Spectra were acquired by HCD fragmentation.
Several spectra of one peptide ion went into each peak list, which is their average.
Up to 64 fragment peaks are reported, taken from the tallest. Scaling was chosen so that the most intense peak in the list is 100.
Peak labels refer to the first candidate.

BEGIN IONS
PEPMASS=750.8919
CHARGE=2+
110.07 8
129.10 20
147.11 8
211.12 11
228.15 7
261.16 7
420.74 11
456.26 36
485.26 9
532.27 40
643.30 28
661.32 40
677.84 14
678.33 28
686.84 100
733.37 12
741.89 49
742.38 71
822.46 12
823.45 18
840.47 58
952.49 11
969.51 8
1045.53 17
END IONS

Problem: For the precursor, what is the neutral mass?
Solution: 1499.769 Da. Working: subtract the proton mass 1.00728 from the m/z, then multiply by 2.

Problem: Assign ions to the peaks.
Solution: y1 +K at 147.11, y2 +N at 261.16, y5 +PSS at 532.27, y6 +E at 661.32, y9 +RLD at 1045.53, b2 +AR at 228.15, b4 +LD at 456.26, b7 +RLD at 840.47, b7(2+) at 420.74, b8 +E at 969.51, b8(2+) at 485.26, b12(2+) at 677.84, y1-18 at 129.10, y6-18 at 643.30, b2-17 at 211.12, b7-18 at 822.46, b7-17 at 823.45, b8-17 at 952.49, precursor-18(2+) at 741.89, precursor-17(2+) at 742.38

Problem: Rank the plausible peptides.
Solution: ARLDRLDEPSSNK
Confidence: very high, 99%
Alternative assignments: n/a